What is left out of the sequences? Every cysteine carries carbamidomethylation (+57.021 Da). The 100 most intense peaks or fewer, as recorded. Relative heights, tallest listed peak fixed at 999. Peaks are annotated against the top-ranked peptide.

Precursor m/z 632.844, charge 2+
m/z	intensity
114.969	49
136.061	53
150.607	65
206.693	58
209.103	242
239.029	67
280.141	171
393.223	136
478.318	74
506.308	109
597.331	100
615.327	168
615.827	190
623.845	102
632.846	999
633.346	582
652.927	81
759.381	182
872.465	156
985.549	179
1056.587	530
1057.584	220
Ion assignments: b2 = 209.103, b3 = 280.141, b4 = 393.223, a5 = 478.318, b5 = 506.308, y11 2+ = 597.331, prec-H2O 2+ = 623.845, prec 2+ = 632.846, prec 2+ 13C = 633.346, y7 = 759.381, y8 = 872.465, y9 = 985.549, y10 = 1056.587, y10 13C = 1057.584
Likeliest peptide: AHALLFAEHGAK
Conf.: 90%
Formula: C58H89N17O15; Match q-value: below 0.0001; Organism: Ferrimicrobium acidiphilum; Residues the ladder does not order: F6-K12

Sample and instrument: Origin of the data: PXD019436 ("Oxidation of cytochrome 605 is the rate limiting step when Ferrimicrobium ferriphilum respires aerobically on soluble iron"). The biological source of the sample is Ferrimicrobium acidiphilum DSM 19497. Sample details: strain: DSM 19497; material: cells. Digestion enzyme: trypsin. Instrument: Orbitrap Fusion; fragmentation: HCD.